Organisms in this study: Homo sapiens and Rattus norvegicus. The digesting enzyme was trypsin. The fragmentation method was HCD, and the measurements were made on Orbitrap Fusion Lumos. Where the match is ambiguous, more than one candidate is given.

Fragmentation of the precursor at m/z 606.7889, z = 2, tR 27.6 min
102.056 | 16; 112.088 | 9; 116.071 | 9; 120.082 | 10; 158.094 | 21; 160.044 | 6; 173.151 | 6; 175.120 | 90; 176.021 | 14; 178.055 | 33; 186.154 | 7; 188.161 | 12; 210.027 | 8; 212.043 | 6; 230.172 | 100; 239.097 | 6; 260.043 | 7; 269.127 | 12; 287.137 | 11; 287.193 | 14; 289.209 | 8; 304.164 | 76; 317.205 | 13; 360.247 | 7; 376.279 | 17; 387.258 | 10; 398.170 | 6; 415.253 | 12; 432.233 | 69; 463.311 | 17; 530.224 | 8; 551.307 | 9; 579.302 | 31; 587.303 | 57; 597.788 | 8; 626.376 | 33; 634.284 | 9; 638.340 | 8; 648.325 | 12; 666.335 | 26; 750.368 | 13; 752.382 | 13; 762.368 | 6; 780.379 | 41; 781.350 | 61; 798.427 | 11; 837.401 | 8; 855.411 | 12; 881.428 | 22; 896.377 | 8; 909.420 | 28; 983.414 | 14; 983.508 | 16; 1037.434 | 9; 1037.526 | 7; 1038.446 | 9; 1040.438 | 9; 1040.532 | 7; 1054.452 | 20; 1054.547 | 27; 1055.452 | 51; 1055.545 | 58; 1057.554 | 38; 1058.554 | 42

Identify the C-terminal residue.
R = arginine.

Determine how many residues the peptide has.
It contains 8 residues.

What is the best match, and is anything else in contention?
(+229.16)-SDFSNEER (99%)

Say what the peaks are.
102.06 → E immonium
112.09 → R-NH3 immonium
120.08 → F immonium
158.09 → y1-NH3
175.12 → y1
230.17 → tag ion
287.14 → y2-NH3
289.21 → a1
304.16 → y2
317.21 → b1
432.23 → b2
530.22 → y4-NH3
551.31 → a3
579.30 → b3
597.79 → parent-H2O++
634.28 → y5
638.34 → a4
648.33 → b4-H2O
666.34 → b4
752.38 → a5
762.37 → b5-H2O
780.38 → b5
781.35 → y6
881.43 → a6
896.38 → y7
909.42 → b6

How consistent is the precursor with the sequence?
theoretical_mz=606.7883; error=+0.9 ppm.

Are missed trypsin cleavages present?
It has none.

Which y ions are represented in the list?
y1, y2, y5, y6 and y7.

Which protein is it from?
Complement C1s subcomponent (C1S, P09871, Homo sapiens), residues 112 to 119 (shared; other genes: 6).